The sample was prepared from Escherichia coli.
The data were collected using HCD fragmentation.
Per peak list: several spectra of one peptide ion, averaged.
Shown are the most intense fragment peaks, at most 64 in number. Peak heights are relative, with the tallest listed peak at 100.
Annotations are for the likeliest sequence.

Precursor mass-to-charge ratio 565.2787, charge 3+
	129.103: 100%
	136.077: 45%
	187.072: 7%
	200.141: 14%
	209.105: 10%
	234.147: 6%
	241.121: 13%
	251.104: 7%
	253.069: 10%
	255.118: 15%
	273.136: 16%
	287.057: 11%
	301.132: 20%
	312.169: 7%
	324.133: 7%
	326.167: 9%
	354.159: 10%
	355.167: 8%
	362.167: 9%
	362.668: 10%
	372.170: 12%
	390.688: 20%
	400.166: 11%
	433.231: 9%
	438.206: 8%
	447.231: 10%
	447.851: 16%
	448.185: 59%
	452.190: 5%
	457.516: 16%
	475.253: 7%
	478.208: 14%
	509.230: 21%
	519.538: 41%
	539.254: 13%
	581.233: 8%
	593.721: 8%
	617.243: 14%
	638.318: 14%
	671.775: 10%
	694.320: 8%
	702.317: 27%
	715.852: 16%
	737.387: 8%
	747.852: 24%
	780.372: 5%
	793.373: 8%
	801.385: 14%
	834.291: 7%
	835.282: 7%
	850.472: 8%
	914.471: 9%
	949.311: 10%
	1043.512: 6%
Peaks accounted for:
234.147,y2 +SK
438.206,y4 +GM(ox)
539.254,y5 +T
702.317,y6 +Y
801.385,y7 +V
914.471,y8 +L
1043.512,y9 +E
747.852,y14++
200.141,b2 +AK
326.167,b7++
780.372,b8 +E
390.688,b8++
447.231,b9++ +L
129.103,y1-H2O
475.253,y5-CH4SO
638.318,y6-CH4SO
737.387,y7-CH4SO
850.472,y8-CH4SO
715.852,y14-CH4SO++
324.133,int. GHE
136.077,imm. Y
Putative peptide: AKDAAGHELVYTGM(ox)SK
How sure: 0.99
Molecular formula: C72H116N20O25S; Calculated monoisotopic mass: 1692.8141 Da; Bonds covered: 8 of 15; Protein match: Leucine--tRNA ligase (leuS, P07813); Position in protein: 604-619; Organism: Escherichia coli; Order taken from the database: A1-K2, D3-H7, G13-M14, S15-K16